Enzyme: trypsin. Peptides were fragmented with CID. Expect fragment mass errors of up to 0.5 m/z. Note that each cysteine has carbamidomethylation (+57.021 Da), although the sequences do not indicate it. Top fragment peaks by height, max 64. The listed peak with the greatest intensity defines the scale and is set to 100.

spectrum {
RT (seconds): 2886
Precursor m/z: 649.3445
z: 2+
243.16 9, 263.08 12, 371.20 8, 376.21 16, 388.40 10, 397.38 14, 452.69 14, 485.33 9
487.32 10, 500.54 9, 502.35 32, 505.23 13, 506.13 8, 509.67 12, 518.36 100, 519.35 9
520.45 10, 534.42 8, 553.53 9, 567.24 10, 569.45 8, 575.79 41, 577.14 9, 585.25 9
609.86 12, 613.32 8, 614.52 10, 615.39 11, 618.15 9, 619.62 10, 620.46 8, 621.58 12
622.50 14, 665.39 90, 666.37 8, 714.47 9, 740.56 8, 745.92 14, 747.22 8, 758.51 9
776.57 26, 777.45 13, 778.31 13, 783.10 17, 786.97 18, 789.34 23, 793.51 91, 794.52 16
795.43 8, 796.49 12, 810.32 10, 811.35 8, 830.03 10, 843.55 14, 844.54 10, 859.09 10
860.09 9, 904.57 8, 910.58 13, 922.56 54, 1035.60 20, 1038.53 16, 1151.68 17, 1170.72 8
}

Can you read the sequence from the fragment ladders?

The uncharged mass of the precursor at m/z 649.3445 (2+) is 1296.674 Da.

The y series goes from the C-terminus, and its starting value is water plus a proton (19.018):
y? 388.40: +369.38 = an unread stretch
y? 502.35: +113.95 = N
y? 665.39: +163.04 = Y
y? 793.51: +128.12 = K/Q
y? 922.56: +129.05 = E
y? 1035.60: +113.04 = L/I
How far from the last y ion to MH+? 262.08 = possibly D + F, or D + M(+15.99), or M + M, or V + Y (order not shown)

b series (read from the N-terminus; start 1.007, a proton):
b2 263.08: +262.07 = possibly D + F, or D + M(+15.99), or M + M, or V + Y (order not shown)
b3 376.21: +113.13 = L/I
b4 505.23: +129.02 = E
b6 796.49: +291.26 = possibly C(+57.02) + M, or K/Q + Y (order not shown)
b7 910.58: +114.09 = N
b8 1038.53: +127.95 = K/Q
b9 1151.68: +113.15 = L/I
From the last b ion to the whole peptide (MH+ - H2O): 127.99 = K/Q

Putting the steps together: {262.07}LE(K/Q)YN(K/Q)L(K/Q). This is not a full sequence. L = Leu or Ile.

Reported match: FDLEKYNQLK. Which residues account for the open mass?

- FD: calculated 262.095, observed 262.07
Whole peptide: calculated 1296.671 Da, measured 1296.674.

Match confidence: 99%
Assignments: y8++ = 518.36, y6+ = 793.51, y5+ = 665.39, y7+ = 922.56, y9++ = 575.79, y4+ = 502.35, y8+ = 1035.60, b9+ = 1151.68, b3+ = 376.21, b8+ = 1038.53, y6+ iso1 = 794.52, y6++ = 397.38, b7+ = 910.58, b4+ = 505.23, b2+ = 263.08, b6+ = 796.49, b5-H2O+ = 615.39, y3+ = 388.40, b4-H2O+ = 487.32, y4-NH3+ = 485.33, y2-NH3+ = 243.16, y5+ iso1 = 666.37, y3-NH3+ = 371.20, y7-H2O+ = 904.57